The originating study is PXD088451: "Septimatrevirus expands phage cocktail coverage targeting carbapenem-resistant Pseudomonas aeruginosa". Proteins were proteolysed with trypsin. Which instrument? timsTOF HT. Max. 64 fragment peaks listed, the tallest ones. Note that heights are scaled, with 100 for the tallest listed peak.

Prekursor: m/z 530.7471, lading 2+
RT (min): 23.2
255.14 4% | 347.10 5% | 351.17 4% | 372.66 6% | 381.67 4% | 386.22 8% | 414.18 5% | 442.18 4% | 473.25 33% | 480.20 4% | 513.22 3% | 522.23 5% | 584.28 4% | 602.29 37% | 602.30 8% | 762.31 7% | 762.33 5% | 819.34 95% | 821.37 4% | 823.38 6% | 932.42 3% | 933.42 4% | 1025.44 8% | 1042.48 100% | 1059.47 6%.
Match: QIGC[+57.0215]ESNPR
Estimated confidence: confident
Modifications: carbamidomethylation on C4; Calculated mass: 1059.4767 Da; Precursor mass error: +2.7 ppm; Explained intensity: 58%; Bonds covered: 6 of 8; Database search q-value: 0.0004; Precursor neutral mass: 1059.480 Da
Labelled peaks: 255.14 y2-NH3 | 347.10 int. GC[+57.0215]E | 372.66 y6-H2O^2+ | 381.67 y6^2+ | 386.22 y3 | 442.18 b4-NH3 | 473.25 y4 | 522.23 p-NH3^2+ | 584.28 y5-H2O | 602.29 y5 | 762.31 y6 | 819.34 y7 | 932.42 y8